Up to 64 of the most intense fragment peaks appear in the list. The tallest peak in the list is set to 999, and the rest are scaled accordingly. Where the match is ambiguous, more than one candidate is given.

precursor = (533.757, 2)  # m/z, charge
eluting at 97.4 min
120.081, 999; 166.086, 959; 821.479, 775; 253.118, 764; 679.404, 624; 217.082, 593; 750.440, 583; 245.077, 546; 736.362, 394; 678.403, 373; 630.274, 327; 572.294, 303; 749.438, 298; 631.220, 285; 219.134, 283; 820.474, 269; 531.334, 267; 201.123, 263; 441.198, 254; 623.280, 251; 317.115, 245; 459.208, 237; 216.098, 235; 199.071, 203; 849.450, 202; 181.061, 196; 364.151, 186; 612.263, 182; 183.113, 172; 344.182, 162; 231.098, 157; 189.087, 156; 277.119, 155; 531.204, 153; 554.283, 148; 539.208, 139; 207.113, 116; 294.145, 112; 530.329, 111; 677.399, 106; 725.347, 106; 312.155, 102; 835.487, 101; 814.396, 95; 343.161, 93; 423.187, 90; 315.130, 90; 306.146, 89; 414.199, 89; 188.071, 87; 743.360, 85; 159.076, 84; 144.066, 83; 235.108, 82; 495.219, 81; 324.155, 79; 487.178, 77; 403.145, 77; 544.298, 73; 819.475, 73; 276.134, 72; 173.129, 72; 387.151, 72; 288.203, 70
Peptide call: DTADQVIASF
P(correct): 0.99
Mods: none; Cleavages seen: 7 of 9; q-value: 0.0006; Taxon: Homo sapiens; Neutral mass: 1065.499 Da; Stretches of unproven order: D1-T2, A3-D4
Annotated peaks: y1 = 166.086, y2 = 253.118, y3 = 324.155, b2 = 217.082, b4 = 403.145, b5 = 531.204, b6 = 630.274, b7 = 743.360, b8 = 814.396, y2-H2O = 235.108, y3-H2O = 306.146, b2-H2O = 199.071, b6-H2O = 612.263, b7-H2O = 725.347, a2 = 189.087, int ADQ = 315.130, int DQV = 343.161, int ADQV = 414.199, F immonium = 120.081
Looks chimeric with: DEAAFLERL [z=2] - b2 = 245.077, y2 = 288.203, b4 = 387.151, y4 = 530.329, y5 = 677.399, y7 = 819.475

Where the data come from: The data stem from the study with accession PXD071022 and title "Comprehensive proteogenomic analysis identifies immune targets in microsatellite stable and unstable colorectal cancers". Material from Homo sapiens was analysed. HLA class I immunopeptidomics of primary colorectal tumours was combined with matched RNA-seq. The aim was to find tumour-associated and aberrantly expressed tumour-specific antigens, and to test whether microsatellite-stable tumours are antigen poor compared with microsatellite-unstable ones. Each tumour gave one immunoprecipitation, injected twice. Sample details: material: primary tumor tissue (large intestine); clinical group: colorectal adenocarcinoma; extract: HLA class I peptides (W6/32 immunoprecipitation). Protease digestion: not performed. Measurements were performed with Orbitrap Ascend as the instrument.